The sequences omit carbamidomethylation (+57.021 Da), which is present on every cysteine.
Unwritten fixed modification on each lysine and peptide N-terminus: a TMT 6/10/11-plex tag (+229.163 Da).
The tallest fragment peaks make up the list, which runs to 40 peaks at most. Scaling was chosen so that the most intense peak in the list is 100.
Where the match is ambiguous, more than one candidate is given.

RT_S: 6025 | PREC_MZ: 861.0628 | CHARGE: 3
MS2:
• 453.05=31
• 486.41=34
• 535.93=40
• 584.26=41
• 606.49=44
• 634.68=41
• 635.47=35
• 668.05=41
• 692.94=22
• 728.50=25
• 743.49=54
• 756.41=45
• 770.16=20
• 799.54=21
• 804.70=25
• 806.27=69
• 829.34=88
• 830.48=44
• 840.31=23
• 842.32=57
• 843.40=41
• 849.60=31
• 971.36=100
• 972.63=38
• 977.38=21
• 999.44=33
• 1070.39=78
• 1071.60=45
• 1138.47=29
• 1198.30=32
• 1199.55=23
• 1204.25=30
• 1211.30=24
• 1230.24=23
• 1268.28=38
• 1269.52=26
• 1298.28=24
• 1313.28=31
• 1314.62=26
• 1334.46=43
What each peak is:
* 453.05 = y3 +FMR
* 584.26 = y4 +M
* 770.16 = y6 +GE
* 1211.30 = y10
* 606.49 = y10²⁺
* 1268.28 = y11 +G
* 634.68 = y11²⁺
* 756.41 = y13²⁺ +QD
* 806.27 = y14²⁺ +V
* 842.32 = b6
* 971.36 = b7 +E
* 1070.39 = b8 +V
* 1198.30 = b9 +Q
* 999.44 = b17²⁺
* 1138.47 = b19²⁺ +MF
* 1204.25 = b20²⁺ +M
* 840.31 = b14-H2O²⁺ or b14-NH3²⁺
Candidate sequences:
- ALAEEVEVQDGPNDDGEMFMR (confidence 99%)
PTMs: only the fixed ones
Molecular formula: C105[13C]4H170N27[15N]O40S2
Monoisotopic mass: 2580.1675 Da
Precursor error: -0.4 ppm
Intensity explained: 48%
Cleavages seen: 11 of 20
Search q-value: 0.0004
Organism: Mus musculus
Order not fixed by the main ion series: A1-V6, P12-D15, G16-E17

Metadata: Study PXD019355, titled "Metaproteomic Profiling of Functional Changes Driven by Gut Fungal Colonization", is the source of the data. Material from Mus musculus was analysed. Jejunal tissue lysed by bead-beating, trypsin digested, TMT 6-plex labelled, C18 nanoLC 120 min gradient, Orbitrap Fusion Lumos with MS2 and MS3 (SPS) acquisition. Experimental condition: material: jejunal tissue. Digested with trypsin. Acquisition: CID on Orbitrap Fusion Lumos. Fragment masses are of low resolution, good to about 0.5 m/z.